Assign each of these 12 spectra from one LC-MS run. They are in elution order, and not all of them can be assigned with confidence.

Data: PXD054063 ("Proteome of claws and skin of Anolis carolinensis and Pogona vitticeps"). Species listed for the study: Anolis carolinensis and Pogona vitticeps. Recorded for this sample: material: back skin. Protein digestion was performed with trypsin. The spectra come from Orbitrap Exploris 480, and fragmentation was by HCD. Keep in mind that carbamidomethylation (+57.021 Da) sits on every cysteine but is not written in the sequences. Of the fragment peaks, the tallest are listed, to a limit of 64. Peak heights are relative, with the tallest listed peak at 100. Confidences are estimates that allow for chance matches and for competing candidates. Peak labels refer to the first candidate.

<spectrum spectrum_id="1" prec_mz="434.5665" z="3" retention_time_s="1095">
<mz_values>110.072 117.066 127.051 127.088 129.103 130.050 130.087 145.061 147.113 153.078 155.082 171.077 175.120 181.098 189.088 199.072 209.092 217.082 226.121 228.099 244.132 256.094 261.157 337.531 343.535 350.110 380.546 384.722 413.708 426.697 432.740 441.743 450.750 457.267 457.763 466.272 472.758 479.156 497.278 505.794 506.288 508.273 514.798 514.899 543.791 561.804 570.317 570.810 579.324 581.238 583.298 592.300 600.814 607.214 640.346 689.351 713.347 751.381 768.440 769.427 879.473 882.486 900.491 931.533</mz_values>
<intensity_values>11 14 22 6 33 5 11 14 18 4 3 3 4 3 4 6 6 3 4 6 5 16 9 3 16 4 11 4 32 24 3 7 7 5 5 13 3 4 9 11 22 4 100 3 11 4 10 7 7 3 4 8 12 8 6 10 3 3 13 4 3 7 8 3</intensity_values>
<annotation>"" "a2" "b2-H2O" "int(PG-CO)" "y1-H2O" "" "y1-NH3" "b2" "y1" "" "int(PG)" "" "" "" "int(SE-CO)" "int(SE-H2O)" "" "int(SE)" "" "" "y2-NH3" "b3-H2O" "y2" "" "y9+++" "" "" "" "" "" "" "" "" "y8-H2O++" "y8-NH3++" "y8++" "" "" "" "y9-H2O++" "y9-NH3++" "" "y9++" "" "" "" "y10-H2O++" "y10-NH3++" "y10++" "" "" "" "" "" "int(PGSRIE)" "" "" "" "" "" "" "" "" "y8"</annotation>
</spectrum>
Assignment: GSEPGSRIEKNK (good)
Modifications: none
Error: +3.2 ppm
Bond coverage: 5 of 11
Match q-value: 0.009

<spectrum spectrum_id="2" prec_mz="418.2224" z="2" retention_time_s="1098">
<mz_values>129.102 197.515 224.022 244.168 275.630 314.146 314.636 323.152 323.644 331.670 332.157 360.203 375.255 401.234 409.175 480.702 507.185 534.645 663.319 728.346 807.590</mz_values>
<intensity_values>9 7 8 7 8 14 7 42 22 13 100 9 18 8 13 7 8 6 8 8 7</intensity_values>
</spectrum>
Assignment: no confident match

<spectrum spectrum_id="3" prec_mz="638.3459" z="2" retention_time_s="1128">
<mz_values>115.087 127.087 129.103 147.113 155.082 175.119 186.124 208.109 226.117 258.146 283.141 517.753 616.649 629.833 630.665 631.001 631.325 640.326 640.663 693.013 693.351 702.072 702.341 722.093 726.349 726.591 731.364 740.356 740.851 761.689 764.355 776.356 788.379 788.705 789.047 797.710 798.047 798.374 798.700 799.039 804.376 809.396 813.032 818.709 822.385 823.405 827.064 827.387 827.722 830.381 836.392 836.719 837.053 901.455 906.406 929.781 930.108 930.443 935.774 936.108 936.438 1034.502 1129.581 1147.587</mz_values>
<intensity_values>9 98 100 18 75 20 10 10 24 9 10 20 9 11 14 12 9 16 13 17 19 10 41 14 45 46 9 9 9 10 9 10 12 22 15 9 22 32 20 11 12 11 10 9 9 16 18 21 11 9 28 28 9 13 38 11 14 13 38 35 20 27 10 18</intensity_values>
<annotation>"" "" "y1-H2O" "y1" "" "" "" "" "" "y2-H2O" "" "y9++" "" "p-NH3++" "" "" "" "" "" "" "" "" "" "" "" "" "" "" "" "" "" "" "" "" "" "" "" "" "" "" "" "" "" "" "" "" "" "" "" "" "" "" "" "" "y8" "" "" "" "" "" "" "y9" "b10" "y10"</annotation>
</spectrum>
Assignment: KLKGTEDEVEK (fair) / KLKGTEDELDK (speculative)

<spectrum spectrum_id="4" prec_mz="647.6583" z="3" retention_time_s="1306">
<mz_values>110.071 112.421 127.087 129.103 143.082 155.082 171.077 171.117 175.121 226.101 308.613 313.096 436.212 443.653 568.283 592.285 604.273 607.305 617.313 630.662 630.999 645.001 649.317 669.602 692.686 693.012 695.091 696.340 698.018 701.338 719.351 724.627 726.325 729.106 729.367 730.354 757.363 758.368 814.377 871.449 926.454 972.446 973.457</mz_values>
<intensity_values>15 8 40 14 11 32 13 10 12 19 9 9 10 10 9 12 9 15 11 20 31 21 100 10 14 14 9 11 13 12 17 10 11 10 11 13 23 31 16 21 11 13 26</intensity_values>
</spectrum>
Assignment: unknown

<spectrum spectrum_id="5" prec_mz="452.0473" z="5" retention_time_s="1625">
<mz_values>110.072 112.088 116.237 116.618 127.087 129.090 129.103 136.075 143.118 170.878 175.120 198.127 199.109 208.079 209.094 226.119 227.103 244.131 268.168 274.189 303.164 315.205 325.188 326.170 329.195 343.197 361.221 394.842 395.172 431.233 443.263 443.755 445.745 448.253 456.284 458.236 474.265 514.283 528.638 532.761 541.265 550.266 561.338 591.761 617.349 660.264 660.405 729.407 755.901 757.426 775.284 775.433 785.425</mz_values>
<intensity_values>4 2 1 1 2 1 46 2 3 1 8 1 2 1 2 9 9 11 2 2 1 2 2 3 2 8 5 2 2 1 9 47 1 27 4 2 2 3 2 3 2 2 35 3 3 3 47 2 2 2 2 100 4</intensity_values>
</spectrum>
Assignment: no peptide assigned
Some peaks fit a peptide that may have been co-isolated: KDVLSSVR (2+, m/z 452.27): y1 175.120, b2 244.131, y2 274.189, b3 343.197, y3 361.221, y4 448.253, b4 456.284, y5 561.338, y6 660.405, y7 775.433

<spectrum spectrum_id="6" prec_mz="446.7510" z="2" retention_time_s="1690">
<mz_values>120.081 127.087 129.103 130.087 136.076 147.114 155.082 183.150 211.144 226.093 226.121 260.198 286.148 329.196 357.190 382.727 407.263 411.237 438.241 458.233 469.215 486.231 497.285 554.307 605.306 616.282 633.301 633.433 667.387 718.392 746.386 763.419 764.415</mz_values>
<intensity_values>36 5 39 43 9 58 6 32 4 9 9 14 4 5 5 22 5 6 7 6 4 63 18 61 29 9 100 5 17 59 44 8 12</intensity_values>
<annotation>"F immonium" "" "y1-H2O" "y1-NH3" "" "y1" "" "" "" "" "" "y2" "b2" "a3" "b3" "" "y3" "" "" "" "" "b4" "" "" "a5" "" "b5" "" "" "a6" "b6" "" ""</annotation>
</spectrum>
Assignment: REAEFLK (fair)

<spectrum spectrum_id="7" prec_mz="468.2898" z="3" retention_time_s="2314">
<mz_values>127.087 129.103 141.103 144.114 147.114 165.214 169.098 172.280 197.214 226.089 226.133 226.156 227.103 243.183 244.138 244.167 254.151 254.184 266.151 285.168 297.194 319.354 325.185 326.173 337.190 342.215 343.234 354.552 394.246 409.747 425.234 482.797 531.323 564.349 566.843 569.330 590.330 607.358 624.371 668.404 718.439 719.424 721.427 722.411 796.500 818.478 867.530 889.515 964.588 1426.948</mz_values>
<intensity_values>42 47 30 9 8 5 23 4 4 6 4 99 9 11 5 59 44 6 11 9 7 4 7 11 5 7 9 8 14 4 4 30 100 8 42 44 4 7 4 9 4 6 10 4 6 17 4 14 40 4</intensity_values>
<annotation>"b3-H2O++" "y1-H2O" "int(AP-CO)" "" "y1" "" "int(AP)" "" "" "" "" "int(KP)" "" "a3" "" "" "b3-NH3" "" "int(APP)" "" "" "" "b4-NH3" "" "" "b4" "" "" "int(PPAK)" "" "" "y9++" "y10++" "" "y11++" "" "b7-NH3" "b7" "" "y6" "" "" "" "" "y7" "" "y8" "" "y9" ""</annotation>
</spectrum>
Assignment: AKAAPPAKPAQPKK (good)
Modifications: none
Error: +1.4 ppm
Bond coverage: 7 of 13
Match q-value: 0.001
Source protein: Bromodomain-containing protein 3 isoform X1 (BRD3, A0ABM5F6X5)
Protein's organism: Pogona vitticeps

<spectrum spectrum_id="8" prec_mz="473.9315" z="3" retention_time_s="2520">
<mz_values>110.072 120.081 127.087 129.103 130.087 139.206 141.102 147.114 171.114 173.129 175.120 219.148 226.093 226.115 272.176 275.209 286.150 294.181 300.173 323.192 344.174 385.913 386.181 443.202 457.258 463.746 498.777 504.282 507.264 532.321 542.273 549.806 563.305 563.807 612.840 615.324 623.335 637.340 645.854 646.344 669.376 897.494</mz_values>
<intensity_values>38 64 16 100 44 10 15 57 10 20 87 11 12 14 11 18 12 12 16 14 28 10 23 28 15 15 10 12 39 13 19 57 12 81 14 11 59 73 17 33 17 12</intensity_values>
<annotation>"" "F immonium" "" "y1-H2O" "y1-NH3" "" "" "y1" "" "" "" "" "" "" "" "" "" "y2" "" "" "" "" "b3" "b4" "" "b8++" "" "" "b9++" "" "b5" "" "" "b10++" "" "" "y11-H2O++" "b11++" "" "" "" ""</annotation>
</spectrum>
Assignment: RNDGVIDRSLFK (good)
Modifications: none
Error: +6.8 ppm
Bond coverage: 7 of 11
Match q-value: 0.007

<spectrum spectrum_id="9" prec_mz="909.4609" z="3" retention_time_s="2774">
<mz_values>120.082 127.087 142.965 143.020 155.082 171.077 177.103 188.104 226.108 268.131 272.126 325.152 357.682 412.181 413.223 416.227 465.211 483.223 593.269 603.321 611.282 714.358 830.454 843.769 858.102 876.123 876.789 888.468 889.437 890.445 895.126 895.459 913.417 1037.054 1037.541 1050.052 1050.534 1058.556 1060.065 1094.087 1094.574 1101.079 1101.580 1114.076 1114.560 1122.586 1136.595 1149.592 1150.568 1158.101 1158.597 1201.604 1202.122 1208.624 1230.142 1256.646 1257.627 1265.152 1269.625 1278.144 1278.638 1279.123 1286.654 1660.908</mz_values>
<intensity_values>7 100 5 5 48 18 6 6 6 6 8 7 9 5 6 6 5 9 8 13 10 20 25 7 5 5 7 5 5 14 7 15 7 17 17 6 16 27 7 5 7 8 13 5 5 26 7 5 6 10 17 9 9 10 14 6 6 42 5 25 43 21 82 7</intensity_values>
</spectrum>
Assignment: not identified

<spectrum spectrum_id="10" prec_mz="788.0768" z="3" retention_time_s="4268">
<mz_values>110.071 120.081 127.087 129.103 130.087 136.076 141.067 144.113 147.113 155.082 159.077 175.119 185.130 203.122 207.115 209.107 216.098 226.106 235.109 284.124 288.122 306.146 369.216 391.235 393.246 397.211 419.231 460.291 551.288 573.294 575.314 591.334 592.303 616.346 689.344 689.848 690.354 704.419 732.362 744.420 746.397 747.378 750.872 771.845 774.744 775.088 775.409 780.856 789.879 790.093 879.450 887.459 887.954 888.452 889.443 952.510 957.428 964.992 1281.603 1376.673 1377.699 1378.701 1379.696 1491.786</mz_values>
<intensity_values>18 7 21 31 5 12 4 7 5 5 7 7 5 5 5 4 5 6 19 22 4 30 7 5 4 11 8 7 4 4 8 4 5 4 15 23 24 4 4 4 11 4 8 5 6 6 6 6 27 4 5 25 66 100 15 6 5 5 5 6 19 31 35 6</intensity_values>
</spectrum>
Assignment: not identified

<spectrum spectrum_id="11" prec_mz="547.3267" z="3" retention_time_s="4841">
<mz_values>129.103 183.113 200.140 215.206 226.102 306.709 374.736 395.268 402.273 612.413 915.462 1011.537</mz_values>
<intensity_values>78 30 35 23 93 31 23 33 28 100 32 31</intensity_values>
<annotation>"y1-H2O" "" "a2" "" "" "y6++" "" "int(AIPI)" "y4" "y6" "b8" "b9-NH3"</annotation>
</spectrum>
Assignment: QVEIKMDAIPIIAAK (tentative)

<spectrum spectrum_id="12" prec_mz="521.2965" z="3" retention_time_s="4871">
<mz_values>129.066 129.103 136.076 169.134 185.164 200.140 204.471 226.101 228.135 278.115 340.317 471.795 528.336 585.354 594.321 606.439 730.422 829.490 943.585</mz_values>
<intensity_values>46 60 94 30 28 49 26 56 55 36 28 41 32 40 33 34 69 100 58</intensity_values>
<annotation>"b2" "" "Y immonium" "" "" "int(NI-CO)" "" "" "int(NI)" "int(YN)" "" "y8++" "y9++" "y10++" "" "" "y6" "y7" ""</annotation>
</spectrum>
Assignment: GATYNIIVEAIKNR (good)
Modifications: none
Error: +3.4 ppm
Bond coverage: 6 of 13
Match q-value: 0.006